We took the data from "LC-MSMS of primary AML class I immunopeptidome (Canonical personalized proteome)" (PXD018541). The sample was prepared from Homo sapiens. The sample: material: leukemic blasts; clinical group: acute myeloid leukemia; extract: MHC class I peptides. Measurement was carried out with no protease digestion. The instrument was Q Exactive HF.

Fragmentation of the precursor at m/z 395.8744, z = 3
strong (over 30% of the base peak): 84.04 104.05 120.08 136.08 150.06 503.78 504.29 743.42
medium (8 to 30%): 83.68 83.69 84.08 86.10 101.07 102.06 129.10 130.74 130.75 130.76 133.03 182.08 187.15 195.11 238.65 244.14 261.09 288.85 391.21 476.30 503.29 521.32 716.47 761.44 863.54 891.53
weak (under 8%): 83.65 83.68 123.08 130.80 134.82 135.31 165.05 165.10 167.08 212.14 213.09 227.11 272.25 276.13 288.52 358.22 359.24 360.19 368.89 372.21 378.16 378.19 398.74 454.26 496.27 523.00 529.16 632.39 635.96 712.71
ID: SRFIKFQEM [99%]
Chemical formula: C54H84N14O14S
Matched intensity: 50%
Cleavages seen: 6 of 8
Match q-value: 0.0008
Protein: DNA replication licensing factor MCM7 (MCM7, P33993)
Protein positions: 227-235
Organism: Homo sapiens
Observed mass: 1184.601 Da
Order not shown by the fragments: S1-R2, F6-Q7
Peak identities: immonium F = 120.08; b4 = 504.29; immonium M = 104.05; y1 = 150.06; immonium E-H2O = 84.04; b6-H2O = 761.44; immonium L/I = 86.10; a4 = 476.30; immonium K-NH3 = 84.08; immonium E = 102.06; b3 = 391.21; b2 = 244.14; y2-H2O = 261.09; immonium Q = 101.07; b5 = 632.39; b7²⁺ = 454.26; b2-NH3 = 227.11